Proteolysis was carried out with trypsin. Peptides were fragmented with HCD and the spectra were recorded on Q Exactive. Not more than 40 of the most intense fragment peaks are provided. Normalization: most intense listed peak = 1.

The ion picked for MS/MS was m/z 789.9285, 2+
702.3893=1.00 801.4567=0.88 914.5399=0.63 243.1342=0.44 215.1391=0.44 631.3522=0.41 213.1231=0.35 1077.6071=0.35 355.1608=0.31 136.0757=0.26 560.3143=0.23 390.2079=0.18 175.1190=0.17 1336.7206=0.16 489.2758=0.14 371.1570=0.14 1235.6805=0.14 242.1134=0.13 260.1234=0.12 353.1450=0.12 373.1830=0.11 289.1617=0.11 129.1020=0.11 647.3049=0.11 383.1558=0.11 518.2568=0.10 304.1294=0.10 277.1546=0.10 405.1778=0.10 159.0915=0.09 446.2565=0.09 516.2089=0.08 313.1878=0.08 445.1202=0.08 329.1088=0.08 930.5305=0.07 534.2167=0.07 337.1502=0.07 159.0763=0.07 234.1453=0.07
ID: IETGTYLVAAAVTGGR, secure
Modified residues: none; Monoisotopic mass: 1577.8413 Da; Precursor error: +0.7 ppm; Bonds covered: 12 of 15; Observed mass: 1577.842 Da
Assigned peaks:
m/z 136.0757: imm(Y)
m/z 159.0763: int TG
m/z 175.1190: y(1)
m/z 215.1391: a(2)
m/z 242.1134: int TGT-H2O
m/z 243.1342: b(2)
m/z 260.1234: int TGT
m/z 277.1546: int YL
m/z 289.1617: y(3)
m/z 313.1878: int VAAA
m/z 373.1830: y(4)-NH3
m/z 390.2079: y(4)
m/z 489.2758: y(5)
m/z 560.3143: y(6)
m/z 631.3522: y(7)
m/z 647.3049: b(6)-H2O
m/z 702.3893: y(8)
m/z 801.4567: y(9)
m/z 914.5399: y(10)
m/z 1077.6071: y(11)
m/z 1235.6805: y(13)
m/z 1336.7206: y(14)